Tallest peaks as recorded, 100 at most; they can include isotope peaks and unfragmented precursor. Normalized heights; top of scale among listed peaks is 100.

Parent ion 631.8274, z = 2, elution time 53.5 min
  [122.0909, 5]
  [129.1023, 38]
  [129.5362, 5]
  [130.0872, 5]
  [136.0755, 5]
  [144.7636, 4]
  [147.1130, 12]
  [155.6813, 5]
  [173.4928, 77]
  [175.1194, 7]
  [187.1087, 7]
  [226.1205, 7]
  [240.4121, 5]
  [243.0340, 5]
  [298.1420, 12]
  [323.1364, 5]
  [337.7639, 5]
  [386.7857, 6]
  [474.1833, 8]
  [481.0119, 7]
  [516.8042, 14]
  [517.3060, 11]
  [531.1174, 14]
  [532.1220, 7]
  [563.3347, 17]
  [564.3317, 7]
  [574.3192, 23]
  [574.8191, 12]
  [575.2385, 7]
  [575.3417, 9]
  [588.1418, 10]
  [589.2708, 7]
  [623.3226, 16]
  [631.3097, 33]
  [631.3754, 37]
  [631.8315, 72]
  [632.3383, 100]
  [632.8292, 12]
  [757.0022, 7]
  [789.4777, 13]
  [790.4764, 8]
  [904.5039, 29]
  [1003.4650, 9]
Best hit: DDKDTIEK[Carboxymethyl]LK (confidence 75%); or none of these (confidence 25%)
Neutral mass: 1261.640 Da
Peaks accounted for: 129.1023 is y(1)-H2O; 130.0872 is y(1)-NH3; 147.1130 is y(1); 474.1833 is b(4); 516.8042 is y(8)++; 517.3060 is y(8)++ iso1; 574.3192 is y(9)++; 574.8191 is y(9)++ iso1; 575.2385 is b(5); 575.3417 is y(4); 623.3226 is prec-NH3++; 631.8315 is prec++; 632.3383 is prec++ iso1; 789.4777 is y(6); 790.4764 is y(6) iso1; 904.5039 is y(7); 1003.4650 is b(8)

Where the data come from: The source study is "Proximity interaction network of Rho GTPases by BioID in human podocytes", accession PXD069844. Sample source (organism): Homo sapiens. Recorded for this sample: material: immortalized podocytes, streptavidin pulldown; treatment: BioID bait Rac1; genotype: wild type. The proteins had been digested by trypsin. Spectra from Orbitrap Fusion.